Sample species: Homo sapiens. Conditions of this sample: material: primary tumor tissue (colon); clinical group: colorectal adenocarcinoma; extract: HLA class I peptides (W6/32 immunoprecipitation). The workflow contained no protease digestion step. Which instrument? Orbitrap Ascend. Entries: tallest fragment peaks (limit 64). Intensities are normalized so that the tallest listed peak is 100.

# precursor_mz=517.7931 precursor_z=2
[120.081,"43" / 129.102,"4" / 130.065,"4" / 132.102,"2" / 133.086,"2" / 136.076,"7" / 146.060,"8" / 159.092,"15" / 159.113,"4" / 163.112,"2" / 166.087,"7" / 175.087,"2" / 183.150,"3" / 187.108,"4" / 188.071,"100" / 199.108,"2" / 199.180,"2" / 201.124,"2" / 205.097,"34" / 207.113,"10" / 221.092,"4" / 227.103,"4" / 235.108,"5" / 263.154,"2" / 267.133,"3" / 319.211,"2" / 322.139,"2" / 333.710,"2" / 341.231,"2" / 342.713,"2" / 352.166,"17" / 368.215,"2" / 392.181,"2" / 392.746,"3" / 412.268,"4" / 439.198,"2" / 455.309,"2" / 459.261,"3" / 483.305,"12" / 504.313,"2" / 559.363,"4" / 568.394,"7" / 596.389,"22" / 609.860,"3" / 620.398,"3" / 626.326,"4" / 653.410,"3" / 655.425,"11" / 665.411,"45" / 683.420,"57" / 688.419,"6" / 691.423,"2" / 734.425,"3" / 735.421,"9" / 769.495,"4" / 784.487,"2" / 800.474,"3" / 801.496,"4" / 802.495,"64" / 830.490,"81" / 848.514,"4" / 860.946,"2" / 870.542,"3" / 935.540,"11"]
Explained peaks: {"y1 +W": 205.097, "y2 +F": 352.166, "y3 +S": 439.198, "b3 +RAI": 341.231, "b4 +A": 412.268, "b5 +A": 483.305, "b6 +L": 596.389, "b7 +S": 683.420, "b8 +F": 830.490, "b7-H2O": 665.411, "a5": 455.309, "a6": 568.394, "a7": 655.425, "a8": 802.495, "internal-LS": 201.124, "internal-SF-CO": 207.113, "internal-SF": 235.108, "imm(F)": 120.081, "imm(W)": 159.092}
Best match: RAIAALSFW
Estimated confidence: 0.99
Explained intensity: 63% | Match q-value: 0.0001 | Measured neutral mass: 1033.572 Da | Residues whose order the peaks leave open: R1-I3